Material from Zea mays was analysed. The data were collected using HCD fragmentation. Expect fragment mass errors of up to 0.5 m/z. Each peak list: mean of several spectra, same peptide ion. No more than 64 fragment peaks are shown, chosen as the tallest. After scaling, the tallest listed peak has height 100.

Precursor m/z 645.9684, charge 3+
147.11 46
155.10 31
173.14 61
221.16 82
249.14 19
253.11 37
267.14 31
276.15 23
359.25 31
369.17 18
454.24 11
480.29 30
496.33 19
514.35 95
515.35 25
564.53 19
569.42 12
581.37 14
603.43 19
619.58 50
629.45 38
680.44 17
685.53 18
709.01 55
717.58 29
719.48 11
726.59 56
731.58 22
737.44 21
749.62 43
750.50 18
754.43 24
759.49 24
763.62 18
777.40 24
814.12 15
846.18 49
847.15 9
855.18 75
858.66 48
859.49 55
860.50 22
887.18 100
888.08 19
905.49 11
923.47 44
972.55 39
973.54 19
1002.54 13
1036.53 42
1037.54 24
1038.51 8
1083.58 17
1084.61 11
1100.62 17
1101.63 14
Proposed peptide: YGTVVDHQIM(ox)FDHETK (confident, 99%)
PTMs: oxidation on M10 | Backbone bonds with an ion: 8 of 15 | Order not fixed by the main ion series: T3-V5, D6-Q8, M10-F11, H13-T15
Marked peaks: y1 (147.11) | b2 (221.16) | y4-H2O (496.33) | y4 (514.35) | y4 isotope (515.35) | y5 (629.45) | y11 2+ (709.01) | b7-H2O (754.43) | y6-NH3 (759.49) | y14 2+ (858.66) | y15 2+ (887.18) | y7-H2O (905.49) | y7 (923.47) | y8 (1036.53) | y8 isotope (1037.54)